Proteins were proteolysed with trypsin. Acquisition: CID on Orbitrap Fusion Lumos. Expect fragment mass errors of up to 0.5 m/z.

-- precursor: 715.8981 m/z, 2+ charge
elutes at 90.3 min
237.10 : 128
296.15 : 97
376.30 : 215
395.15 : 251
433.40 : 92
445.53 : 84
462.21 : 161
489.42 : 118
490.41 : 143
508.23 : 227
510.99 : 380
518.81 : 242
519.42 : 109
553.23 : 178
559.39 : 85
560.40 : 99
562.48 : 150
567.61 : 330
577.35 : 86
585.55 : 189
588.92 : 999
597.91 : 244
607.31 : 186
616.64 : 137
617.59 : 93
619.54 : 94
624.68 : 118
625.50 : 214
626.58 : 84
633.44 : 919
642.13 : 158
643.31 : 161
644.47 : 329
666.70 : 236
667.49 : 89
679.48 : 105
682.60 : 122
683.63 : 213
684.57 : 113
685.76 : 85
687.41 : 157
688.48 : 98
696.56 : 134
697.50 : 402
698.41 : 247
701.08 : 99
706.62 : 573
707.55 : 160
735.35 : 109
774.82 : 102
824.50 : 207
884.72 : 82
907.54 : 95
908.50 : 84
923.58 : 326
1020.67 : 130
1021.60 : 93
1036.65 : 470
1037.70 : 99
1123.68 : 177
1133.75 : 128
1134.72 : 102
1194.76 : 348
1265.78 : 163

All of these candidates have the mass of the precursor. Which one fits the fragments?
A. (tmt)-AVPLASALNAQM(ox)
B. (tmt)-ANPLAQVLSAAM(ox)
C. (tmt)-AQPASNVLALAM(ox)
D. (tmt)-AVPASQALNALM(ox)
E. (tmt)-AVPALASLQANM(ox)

Answer: B

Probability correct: 0.99
Ions assigned: y2+ 237.10 | y4+ 395.15 | y5+ 508.23 | y6+ 607.31 | y7+ 735.35 | b4+ 625.50 | b5+ 696.56 | b6+ 824.50 | b7+ 923.58 | b8+ 1036.65 | b9+ 1123.68 | b10+ 1194.76 | b11+ 1265.78 | b5-NH3+ 679.48 | parent-H2O++ 706.62 | b4+ iso1 626.58 | b8+ iso1 1037.70